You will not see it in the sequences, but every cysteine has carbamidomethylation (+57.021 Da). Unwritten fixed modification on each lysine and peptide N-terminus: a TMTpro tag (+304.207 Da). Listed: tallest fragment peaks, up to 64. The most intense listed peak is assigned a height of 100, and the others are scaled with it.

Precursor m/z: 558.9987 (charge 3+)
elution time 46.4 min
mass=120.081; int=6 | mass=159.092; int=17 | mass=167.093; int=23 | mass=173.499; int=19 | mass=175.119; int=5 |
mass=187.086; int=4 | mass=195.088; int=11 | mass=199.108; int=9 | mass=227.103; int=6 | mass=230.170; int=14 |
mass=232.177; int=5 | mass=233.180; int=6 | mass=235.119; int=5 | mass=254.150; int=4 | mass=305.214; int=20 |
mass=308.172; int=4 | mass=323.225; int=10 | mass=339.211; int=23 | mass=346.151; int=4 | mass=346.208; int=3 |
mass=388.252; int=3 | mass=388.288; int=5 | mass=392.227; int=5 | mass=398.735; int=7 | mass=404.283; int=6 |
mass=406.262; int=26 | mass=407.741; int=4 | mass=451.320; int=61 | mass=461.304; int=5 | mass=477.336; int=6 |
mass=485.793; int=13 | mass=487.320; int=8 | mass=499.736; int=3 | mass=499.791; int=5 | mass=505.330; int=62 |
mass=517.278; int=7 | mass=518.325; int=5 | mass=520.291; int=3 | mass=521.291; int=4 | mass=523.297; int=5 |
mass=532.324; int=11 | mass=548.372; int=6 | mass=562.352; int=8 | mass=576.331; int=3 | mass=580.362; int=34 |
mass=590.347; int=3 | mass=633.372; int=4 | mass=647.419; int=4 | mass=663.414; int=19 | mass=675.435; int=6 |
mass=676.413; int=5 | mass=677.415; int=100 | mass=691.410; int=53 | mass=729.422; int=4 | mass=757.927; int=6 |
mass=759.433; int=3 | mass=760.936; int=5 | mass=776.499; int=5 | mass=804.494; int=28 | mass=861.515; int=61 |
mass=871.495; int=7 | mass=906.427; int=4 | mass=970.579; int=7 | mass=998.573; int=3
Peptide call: TVWLGHPEK
Confidence in the match: 0.99
Mods: only the fixed ones
Elemental formula: C66[13C]14H125N15[15N]4O19
Error: -0.4 ppm
Share of listed intensity explained: 75%
Bond coverage: 8 of 8
From protein: Phospholipid-transporting ATPase (Atp9a, A0A8I6GI47)
Assignments: y1 +K (451.320), y2 +E (580.362), y3 +P (677.415), y3^2+ (339.211), y4^2+ +H (407.741), y5 +G (871.495), b1 +T (406.262), b2 +V (505.330), b3 +W (691.410), b4 +L (804.494), b5 +G (861.515), b6 +H (998.573), b6^2+ (499.791), y2-H2O (562.352), y4-H2O^2+ (398.735), b2-H2O (487.320), a2 (477.336), a3 (663.414), a4 (776.499), a6 (970.579), int. GH-CO (167.093), int. GH (195.088), int. PE-CO (199.108), int. PE (227.103), int. HP (235.119), int. LGH (308.172), W immonium (159.092), intact tag (305.214)

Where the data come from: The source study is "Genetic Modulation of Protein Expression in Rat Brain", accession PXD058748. The sample was prepared from Rattus norvegicus. The sample: material: whole brain. The digest was prepared with trypsin. The measurements used Orbitrap Fusion as the mass spectrometer and HCD for fragmentation.